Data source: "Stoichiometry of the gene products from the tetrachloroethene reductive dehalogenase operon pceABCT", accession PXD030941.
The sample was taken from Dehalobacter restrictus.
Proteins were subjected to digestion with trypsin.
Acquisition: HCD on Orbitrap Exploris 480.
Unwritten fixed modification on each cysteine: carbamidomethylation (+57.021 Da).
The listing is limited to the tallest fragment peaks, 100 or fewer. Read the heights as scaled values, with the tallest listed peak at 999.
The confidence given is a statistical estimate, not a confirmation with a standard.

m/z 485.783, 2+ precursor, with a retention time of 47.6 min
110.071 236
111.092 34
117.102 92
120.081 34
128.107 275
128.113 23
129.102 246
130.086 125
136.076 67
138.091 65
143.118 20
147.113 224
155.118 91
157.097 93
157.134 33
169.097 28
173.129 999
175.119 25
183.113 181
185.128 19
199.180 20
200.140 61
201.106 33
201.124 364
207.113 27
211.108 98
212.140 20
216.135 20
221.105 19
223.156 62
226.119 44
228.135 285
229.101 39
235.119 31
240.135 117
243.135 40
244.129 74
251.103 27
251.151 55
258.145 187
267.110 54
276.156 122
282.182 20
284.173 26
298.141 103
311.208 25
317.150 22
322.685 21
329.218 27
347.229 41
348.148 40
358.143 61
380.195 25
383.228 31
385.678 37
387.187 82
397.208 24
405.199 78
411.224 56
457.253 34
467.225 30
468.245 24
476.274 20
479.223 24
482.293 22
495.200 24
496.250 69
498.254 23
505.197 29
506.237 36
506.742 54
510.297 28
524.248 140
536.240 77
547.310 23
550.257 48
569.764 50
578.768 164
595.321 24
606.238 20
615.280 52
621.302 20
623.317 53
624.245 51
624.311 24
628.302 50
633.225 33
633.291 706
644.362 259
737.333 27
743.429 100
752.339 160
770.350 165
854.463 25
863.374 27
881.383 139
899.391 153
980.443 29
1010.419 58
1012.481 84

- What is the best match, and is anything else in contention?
    VQVPAEISK: 99%

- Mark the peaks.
  129.102 → y(1)-H2O
130.086 → y(1)-NH3
147.113 → y(1)
200.140 → a(2)
211.108 → b(2)-NH3
216.135 → y(2)-H2O
228.135 → b(2)
322.685 → y(6) 2+
329.218 → y(3)-H2O
347.229 → y(3)
476.274 → y(4)
547.310 → y(5)
644.362 → y(6)
743.429 → y(7)
854.463 → y(8)-NH3
Further peaks fit a co-eluting peptide: VTVGSIEHPMEEK/3 at m/z 485.91, with b(2) 201.124, y(2) 276.156, y(3) 405.199, y(4) 536.240, y(5) 633.291, y(6) 770.350, y(7) 899.391, y(8) 1012.481